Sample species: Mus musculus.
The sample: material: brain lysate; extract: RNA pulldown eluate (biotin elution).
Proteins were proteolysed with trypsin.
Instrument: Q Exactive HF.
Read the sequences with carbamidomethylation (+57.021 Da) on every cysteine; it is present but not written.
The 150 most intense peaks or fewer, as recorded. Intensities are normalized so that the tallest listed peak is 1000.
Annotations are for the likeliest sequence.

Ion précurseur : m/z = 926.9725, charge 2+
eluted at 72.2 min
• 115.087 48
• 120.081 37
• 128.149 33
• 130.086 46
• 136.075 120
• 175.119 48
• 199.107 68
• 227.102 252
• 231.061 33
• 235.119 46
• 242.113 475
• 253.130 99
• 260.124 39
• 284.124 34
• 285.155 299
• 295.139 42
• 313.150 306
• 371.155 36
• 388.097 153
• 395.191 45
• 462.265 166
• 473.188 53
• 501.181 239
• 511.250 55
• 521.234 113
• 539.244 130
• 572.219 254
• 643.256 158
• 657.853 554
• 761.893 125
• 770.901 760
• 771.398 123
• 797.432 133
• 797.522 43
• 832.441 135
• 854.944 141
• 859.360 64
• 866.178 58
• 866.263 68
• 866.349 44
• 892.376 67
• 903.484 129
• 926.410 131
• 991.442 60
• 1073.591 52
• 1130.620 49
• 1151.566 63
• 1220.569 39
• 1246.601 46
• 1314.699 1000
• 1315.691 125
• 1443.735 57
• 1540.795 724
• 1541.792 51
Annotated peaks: 175.12 [y1], 199.11 [int PE-CO], 227.10 [int PE], 242.11 [b3], 285.16 [a4], 295.14 [b4-H2O], 313.15 [b4], 371.16 [int EPSG], 395.19 [int PAPE], 462.27 [y4], 511.25 [a6], 521.23 [b6-H2O], 539.24 [b6], 657.85 [y14²⁺], 761.89 [y16-H2O²⁺], 770.90 [y16²⁺], 771.40 [y16²⁺ M+1], 854.94 [y18²⁺], 903.48 [y9], 1073.59 [y11], 1130.62 [y12], 1314.70 [y14], 1315.69 [y14 M+1], 1443.74 [y15], 1540.80 [y16], 1541.79 [y16 M+1]
Proposed sequence: SGPAPEPSGGLAAALDSSLR (0.99)
PTMs: none
Chemical formula: C78H129N23O29
Error: -1.2 ppm
Bond coverage: 10 of 19
Source protein: Tetratricopeptide repeat protein 9B (Ttc9b, Q9D6E4)
Protein positions: 42-61
Protein's organism: Mus musculus